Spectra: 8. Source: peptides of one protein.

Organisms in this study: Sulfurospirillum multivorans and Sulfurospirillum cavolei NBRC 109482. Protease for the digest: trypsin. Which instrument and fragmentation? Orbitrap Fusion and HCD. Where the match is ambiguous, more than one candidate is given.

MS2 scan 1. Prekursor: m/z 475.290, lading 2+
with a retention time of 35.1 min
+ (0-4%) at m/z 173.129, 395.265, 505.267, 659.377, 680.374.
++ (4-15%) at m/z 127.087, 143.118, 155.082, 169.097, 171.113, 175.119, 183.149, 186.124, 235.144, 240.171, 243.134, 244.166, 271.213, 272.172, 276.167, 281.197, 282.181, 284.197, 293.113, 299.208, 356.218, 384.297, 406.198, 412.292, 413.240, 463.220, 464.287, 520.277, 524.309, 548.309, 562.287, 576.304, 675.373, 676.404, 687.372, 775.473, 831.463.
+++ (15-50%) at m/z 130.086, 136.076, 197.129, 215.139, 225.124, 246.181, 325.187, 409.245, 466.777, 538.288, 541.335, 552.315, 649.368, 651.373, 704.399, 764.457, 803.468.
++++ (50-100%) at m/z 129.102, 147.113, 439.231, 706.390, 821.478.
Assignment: KGIIEYVK
Conf.: confident, 99%
Peak labels: 147.113 = y1, 246.181 = y2, 409.245 = y3, 538.288 = y4, 651.373 = y5, 764.457 = y6, 821.478 = y7, 186.124 = b2, 299.208 = b3, 412.292 = b4, 541.335 = b5, 704.399 = b6, 803.468 = b7, 129.102 = y1-H2O, 130.086 = y1-NH3, 520.277 = y4-H2O, 169.097 = b2-NH3, 281.197 = b3-H2O, 282.181 = b3-NH3, 395.265 = b4-NH3, 524.309 = b5-NH3, 687.372 = b6-NH3, 271.213 = a3, 384.297 = a4, 676.404 = a6, 775.473 = a7, 466.777 = parent-NH3(2+), 143.118 = internal GI-CO, 171.113 = internal GI, 215.139 = internal IE-CO, 225.124 = internal IE-H2O, 243.134 = internal IE, 284.197 = internal GII, 293.113 = internal EY, 356.218 = internal IIE, 406.198 = internal IEY, 413.240 = internal GIIE, 505.267 = internal IEYV, 136.076 = imm Y

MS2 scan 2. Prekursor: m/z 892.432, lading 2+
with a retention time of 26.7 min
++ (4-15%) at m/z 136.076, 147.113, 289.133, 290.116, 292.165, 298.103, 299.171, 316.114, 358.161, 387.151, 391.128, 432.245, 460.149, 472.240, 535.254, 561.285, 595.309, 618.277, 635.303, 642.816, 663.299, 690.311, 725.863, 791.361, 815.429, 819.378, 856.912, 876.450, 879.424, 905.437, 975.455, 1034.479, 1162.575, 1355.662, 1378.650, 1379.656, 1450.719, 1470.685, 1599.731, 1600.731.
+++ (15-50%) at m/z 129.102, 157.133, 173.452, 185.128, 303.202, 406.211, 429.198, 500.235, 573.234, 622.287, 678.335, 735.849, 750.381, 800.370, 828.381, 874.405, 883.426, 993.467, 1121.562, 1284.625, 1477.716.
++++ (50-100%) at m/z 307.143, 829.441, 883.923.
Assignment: ALEDAYKNEKSEVC[Carbamidomethyl]K
Conf.: confident, 99%
Peak labels: 147.113 = y1, 307.143 = y2, 406.211 = y3, 535.254 = y4, 622.287 = y5, 750.381 = y6, 879.424 = y7, 993.467 = y8, 1121.562 = y9, 561.285 = y9(2+), 1284.625 = y10, 642.816 = y10(2+), 1355.662 = y11, 678.335 = y11(2+), 1470.685 = y12, 735.849 = y12(2+), 1599.731 = y13, 800.370 = y13(2+), 856.912 = y14(2+), 185.128 = b2, 429.198 = b4, 500.235 = b5, 663.299 = b6, 905.437 = b8, 1034.479 = b9, 1162.575 = b10, 1378.650 = b12, 1477.716 = b13, 819.378 = b14(2+), 129.102 = y1-H2O, 289.133 = y2-H2O, 290.116 = y2-NH3, 975.455 = y8-H2O, 791.361 = y13-H2O(2+), 157.133 = a2, 472.240 = a5, 635.303 = a6, 883.426 = parent-H2O(2+), 883.923 = parent-NH3(2+), 292.165 = internal YK, 298.103 = internal EDA-H2O, 316.114 = internal EDA, 358.161 = internal LED, 136.076 = imm Y, 1379.656 = b12 M+1, 1600.731 = y13 M+1

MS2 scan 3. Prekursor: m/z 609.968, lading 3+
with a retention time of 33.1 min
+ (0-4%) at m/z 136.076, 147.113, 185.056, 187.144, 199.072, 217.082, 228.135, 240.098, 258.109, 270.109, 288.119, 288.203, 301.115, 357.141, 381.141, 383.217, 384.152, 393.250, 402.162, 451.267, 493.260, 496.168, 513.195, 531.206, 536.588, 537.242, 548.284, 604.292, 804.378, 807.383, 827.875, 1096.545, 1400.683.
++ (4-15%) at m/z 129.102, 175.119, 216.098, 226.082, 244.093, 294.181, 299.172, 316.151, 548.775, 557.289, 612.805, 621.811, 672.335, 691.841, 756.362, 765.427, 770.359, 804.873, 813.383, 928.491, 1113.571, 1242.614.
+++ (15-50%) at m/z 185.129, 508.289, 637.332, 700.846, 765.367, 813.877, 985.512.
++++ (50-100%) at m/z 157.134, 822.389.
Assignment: AINEGTEQGYKEGYLR
Conf.: confident, 99%
Peak labels: 175.119 = y1, 288.203 = y2, 451.267 = y3, 508.289 = y4, 637.332 = y5, 765.427 = y6, 383.217 = y6(2+), 928.491 = y7, 985.512 = y8, 493.260 = y8(2+), 1113.571 = y9, 557.289 = y9(2+), 1242.614 = y10, 621.811 = y10(2+), 672.335 = y11(2+), 1400.683 = y12, 700.846 = y12(2+), 765.367 = y13(2+), 822.389 = y14(2+), 185.129 = b2, 299.172 = b3, 1096.545 = y9-NH3, 548.284 = y9-H2O(2+), 548.775 = y9-NH3(2+), 612.805 = y10-H2O(2+), 691.841 = y12-H2O(2+), 756.362 = y13-H2O(2+), 813.383 = y14-H2O(2+), 813.877 = y14-NH3(2+), 157.134 = a2, 604.292 = parent-NH3(3+), 216.098 = internal NE-CO, 226.082 = internal NE-H2O, 228.135 = internal IN, 240.098 = internal EQ-H2O, 244.093 = internal NE, 258.109 = internal EQ, 270.109 = internal EGT-H2O, 288.119 = internal EGT, 301.115 = internal NEG, 402.162 = internal NEGT, 136.076 = imm Y

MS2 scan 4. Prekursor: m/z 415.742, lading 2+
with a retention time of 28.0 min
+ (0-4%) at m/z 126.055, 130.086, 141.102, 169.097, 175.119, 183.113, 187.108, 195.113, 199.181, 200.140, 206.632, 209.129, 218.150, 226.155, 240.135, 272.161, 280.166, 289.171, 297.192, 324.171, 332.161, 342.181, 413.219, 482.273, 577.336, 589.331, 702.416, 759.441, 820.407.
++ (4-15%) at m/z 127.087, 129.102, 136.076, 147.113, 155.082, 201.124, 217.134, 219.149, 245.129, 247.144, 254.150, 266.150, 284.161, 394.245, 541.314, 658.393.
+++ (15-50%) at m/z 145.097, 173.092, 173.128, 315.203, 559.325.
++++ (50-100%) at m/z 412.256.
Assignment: ATVFPPAK
Conf.: confident, 99%
Peak labels: 147.113 = y1, 218.150 = y2, 315.203 = y3, 412.256 = y4, 206.632 = y4(2+), 559.325 = y5, 280.166 = y5(2+), 658.393 = y6, 759.441 = y7, 173.092 = b2, 272.161 = b3, 129.102 = y1-H2O, 130.086 = y1-NH3, 200.140 = y2-H2O, 201.124 = y2-NH3, 297.192 = y3-H2O, 394.245 = y4-H2O, 155.082 = b2-H2O, 254.150 = b3-H2O, 145.097 = a2, 141.102 = internal PA-CO, 169.097 = internal PA, 195.113 = internal PP, 217.134 = internal FP-CO, 219.149 = internal VF-CO, 245.129 = internal FP, 247.144 = internal VF, 266.150 = internal PPA, 342.181 = internal FPP, 413.219 = internal FPPA

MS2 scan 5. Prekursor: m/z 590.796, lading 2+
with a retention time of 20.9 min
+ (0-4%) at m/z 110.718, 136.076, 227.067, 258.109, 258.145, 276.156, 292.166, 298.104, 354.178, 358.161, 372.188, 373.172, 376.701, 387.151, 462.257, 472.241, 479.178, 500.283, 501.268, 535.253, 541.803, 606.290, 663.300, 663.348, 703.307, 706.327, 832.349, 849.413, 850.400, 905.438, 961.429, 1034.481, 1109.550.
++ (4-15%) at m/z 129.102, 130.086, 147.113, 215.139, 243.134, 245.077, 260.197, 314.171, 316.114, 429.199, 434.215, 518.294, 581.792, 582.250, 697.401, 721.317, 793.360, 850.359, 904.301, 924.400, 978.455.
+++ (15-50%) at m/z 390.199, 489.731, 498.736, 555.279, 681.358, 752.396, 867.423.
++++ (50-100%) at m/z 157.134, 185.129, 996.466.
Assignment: ALEDAYKNEK
Conf.: confident, 99%
Peak labels: 147.113 = y1, 276.156 = y2, 390.199 = y3, 518.294 = y4, 681.358 = y5, 752.396 = y6, 376.701 = y6(2+), 867.423 = y7, 434.215 = y7(2+), 996.466 = y8, 498.736 = y8(2+), 1109.550 = y9, 555.279 = y9(2+), 185.129 = b2, 314.171 = b3, 429.199 = b4, 663.300 = b6, 905.438 = b8, 1034.481 = b9, 129.102 = y1-H2O, 130.086 = y1-NH3, 258.145 = y2-H2O, 372.188 = y3-H2O, 373.172 = y3-NH3, 500.283 = y4-H2O, 501.268 = y4-NH3, 663.348 = y5-H2O, 849.413 = y7-H2O, 850.400 = y7-NH3, 978.455 = y8-H2O, 489.731 = y8-H2O(2+), 157.134 = a2, 581.792 = parent-H2O(2+), 215.139 = internal LE-CO, 227.067 = internal ED-H2O, 243.134 = internal LE, 245.077 = internal ED, 292.166 = internal YK, 298.104 = internal EDA-H2O, 316.114 = internal EDA, 358.161 = internal LED, 479.178 = internal EDAY, 535.253 = internal YKNE, 136.076 = imm Y

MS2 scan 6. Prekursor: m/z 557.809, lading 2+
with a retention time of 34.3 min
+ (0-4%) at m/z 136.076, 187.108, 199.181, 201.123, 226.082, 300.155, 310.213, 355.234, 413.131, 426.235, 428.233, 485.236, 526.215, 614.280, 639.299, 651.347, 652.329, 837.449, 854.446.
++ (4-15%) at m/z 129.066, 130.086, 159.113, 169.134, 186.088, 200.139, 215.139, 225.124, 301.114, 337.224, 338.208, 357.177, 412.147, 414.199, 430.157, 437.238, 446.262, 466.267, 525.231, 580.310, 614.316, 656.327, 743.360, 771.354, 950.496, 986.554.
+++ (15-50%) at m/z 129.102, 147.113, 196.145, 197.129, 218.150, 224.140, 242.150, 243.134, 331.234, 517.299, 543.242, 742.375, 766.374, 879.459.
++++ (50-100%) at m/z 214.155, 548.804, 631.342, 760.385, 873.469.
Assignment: QILENADIAK
Conf.: confident, 99%
Peak labels: 147.113 = y1, 218.150 = y2, 331.234 = y3, 446.262 = y4, 517.299 = y5, 631.342 = y6, 760.385 = y7, 873.469 = y8, 437.238 = y8(2+), 986.554 = y9, 242.150 = b2, 355.234 = b3, 129.102 = y1-H2O, 130.086 = y1-NH3, 200.139 = y2-H2O, 201.123 = y2-NH3, 614.316 = y6-NH3, 742.375 = y7-H2O, 743.360 = y7-NH3, 428.233 = y8-H2O(2+), 224.140 = b2-H2O, 225.124 = b2-NH3, 337.224 = b3-H2O, 338.208 = b3-NH3, 466.267 = b4-H2O, 580.310 = b5-H2O, 651.347 = b6-H2O, 652.329 = b6-NH3, 766.374 = b7-H2O, 879.459 = b8-H2O, 950.496 = b9-H2O, 214.155 = a2, 548.804 = parent-H2O(2+), 186.088 = internal NA, 215.139 = internal LE-CO, 243.134 = internal LE, 300.155 = internal ADI, 301.114 = internal NAD, 357.177 = internal LEN, 414.199 = internal NADI, 430.157 = internal ENAD

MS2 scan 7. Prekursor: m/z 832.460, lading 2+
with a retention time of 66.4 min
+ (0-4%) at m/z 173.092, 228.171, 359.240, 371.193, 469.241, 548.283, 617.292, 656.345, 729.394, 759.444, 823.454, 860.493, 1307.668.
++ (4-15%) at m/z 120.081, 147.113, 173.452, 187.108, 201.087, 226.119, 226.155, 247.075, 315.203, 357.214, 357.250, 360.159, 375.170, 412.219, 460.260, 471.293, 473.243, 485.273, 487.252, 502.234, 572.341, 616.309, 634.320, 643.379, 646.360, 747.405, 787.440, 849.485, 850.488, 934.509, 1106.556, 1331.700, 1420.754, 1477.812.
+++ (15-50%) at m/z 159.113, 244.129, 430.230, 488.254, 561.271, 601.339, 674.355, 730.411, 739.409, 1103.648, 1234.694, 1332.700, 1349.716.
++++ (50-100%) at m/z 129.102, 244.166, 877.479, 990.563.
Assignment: SVKDMILFSATNLPK
Conf.: confident, 99%
Peak labels: 147.113 = y1, 244.166 = y2, 357.250 = y3, 471.293 = y4, 572.341 = y5, 643.379 = y6, 730.411 = y7, 877.479 = y8, 990.563 = y9, 1103.648 = y10, 1234.694 = y11, 1349.716 = y12, 1477.812 = y13, 739.409 = y13(2+), 187.108 = b2, 315.203 = b3, 430.230 = b4, 561.271 = b5, 674.355 = b6, 787.440 = b7, 934.509 = b8, 1307.668 = b12, 1420.754 = b13, 129.102 = y1-H2O, 226.155 = y2-H2O, 1331.700 = y12-H2O, 1332.700 = y12-NH3, 412.219 = b4-H2O, 656.345 = b6-H2O, 159.113 = a2, 646.360 = a6, 759.444 = a7, 823.454 = parent-H2O(2+), 173.092 = internal AT, 228.171 = internal VK, 244.129 = internal KD, 247.075 = internal DM, 360.159 = internal DMI, 375.170 = internal KDM, 473.243 = internal DMIL, 488.254 = internal KDMI, 120.081 = imm F

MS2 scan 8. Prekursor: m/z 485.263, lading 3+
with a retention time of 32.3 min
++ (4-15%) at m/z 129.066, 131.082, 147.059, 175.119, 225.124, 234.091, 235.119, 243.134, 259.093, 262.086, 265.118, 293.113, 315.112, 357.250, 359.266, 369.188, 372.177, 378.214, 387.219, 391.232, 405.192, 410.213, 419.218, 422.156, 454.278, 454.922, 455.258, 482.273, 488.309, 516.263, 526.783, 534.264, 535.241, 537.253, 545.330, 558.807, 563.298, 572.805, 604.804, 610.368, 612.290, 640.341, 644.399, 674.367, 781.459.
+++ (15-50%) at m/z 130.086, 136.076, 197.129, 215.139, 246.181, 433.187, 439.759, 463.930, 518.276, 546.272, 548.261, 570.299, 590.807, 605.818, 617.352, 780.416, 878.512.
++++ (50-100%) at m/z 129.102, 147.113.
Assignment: M[Oxidation]REIKYEEIVK
Conf.: confident, 99%
Peak labels: 147.113 = y1, 246.181 = y2, 359.266 = y3, 488.309 = y4, 617.352 = y5, 780.416 = y6, 433.187 = b3, 546.272 = b4, 674.367 = b5, 419.218 = b6(2+), 548.261 = b8(2+), 604.804 = b9(2+), 129.102 = y1-H2O, 130.086 = y1-NH3, 369.188 = b3-CH4SO, 482.273 = b4-CH4SO, 610.368 = b5-CH4SO, 410.213 = b6-H2O(2+), 405.192 = a3, 518.276 = a4, 463.930 = parent-CH4SO(3+), 372.177 = internal EEI, 422.156 = internal YEE, 535.241 = internal YEEI, 136.076 = imm Y

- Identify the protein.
  Fumarate hydratase class I / tartrate dehydratase, alpha subunit (SMUL_1680, A0AA86ANP5, Sulfurospirillum multivorans).

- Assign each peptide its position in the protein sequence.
  MREIKYEEIVK (1-11), SVKDMILFSATNLPK (12-26), ALEDAYKNEK (31-40), ALEDAYKNEKSEVCK (31-45), QILENADIAK (50-59), AINEGTEQGYKEGYLR (92-107), ATVFPPAK (158-165), KGIIEYVK (168-175).

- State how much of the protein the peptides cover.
  Covered residues: 83/283 (29%).